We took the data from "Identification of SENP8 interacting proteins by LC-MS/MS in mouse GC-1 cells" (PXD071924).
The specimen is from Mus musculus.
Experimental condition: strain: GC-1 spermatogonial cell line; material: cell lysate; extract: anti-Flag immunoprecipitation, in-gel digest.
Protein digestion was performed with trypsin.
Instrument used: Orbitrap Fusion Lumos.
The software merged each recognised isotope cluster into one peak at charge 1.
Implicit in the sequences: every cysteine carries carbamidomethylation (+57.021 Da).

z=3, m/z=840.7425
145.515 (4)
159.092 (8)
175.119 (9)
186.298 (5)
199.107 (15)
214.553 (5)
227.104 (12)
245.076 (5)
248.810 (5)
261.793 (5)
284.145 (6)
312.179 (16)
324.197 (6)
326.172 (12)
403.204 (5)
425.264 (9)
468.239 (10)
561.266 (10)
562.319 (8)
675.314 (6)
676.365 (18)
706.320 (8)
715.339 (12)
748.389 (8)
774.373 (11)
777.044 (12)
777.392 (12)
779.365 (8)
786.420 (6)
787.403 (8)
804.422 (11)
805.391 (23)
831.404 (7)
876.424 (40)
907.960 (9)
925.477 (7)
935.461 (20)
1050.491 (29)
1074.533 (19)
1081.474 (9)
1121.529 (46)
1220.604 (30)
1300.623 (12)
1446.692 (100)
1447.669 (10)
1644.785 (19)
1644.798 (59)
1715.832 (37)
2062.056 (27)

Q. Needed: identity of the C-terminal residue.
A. The residue is arginine (R).

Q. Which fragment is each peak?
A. y1 +R (175.12) | y2 +H (312.18) | y3 +L (425.26) | y4 +H (562.32) | y5 +N (676.37) | y6 +Q (804.42) | y7 +M (935.46) | y7++ (468.24) | y8 +D (1050.49) | y9 +A (1121.53) | y9++ (561.27) | y10 +V (1220.60) | y11++ +E (675.31) | y12 +P (1446.69) | y13++ +T (774.37) | y14 +P (1644.79) | y15 +A (1715.83) | y16++ +V (907.96) | b5 (706.32) | b6 +V (805.39) | b6++ (403.20) | b7 +A (876.42) | b9 +PT (1074.53) | b11 +PE (1300.62) | y6-NH3 (787.40) | y12-NH3++ (715.34) | a6 (777.39) | int. PT (199.11) | int. PE (227.10) | int. DE (245.08) | int. PEV (326.17) | Imm-W (159.09)

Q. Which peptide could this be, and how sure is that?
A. KFDEWVAPTPEVADMQNHLHR
Probability: 0.99